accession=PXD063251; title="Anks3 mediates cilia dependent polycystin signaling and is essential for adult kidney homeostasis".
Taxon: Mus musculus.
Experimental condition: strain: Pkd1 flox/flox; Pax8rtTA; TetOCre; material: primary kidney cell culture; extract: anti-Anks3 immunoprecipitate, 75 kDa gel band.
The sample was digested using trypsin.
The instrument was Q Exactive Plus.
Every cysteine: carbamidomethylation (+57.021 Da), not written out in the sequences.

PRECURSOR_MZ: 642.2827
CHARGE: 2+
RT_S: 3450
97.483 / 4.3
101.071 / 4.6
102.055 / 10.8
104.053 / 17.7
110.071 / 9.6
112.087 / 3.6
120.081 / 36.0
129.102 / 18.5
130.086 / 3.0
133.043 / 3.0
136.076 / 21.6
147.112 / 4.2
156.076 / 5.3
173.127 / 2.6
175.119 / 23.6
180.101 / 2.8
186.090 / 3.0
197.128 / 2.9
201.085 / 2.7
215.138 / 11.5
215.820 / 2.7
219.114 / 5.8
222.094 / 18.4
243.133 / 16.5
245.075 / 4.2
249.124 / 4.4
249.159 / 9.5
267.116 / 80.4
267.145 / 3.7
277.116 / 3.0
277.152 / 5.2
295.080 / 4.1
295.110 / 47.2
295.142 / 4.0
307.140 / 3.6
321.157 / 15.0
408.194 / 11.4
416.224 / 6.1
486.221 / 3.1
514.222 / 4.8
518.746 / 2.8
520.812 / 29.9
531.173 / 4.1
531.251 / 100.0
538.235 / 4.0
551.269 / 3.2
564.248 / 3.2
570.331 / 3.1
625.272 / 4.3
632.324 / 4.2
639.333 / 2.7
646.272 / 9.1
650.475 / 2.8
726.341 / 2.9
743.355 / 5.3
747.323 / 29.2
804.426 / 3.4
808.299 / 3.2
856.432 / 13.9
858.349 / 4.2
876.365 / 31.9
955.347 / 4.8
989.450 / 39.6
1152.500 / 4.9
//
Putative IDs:
1) FM(ox)IHM(ox)CPSTK: very likely
Modified residues: oxidation on M2 and oxidation on M5; Precursor mass error: +0.0 ppm; Bonds covered: 3 of 9; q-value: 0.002; Protein: DNA ligase 4 (Lig4, Q8BTF7); Species: Mus musculus
Explained peaks:
104.053  imm. M
110.071  imm. H
120.081  imm. F
129.102  y1-H2O
130.086  y1-NH3
133.043  imm. C(cam)
147.112  y1
267.116  a2
295.110  b2
408.194  b3
486.221  y8-H2O(2+)
858.349  y7-H2O
876.365  y7
989.450  y8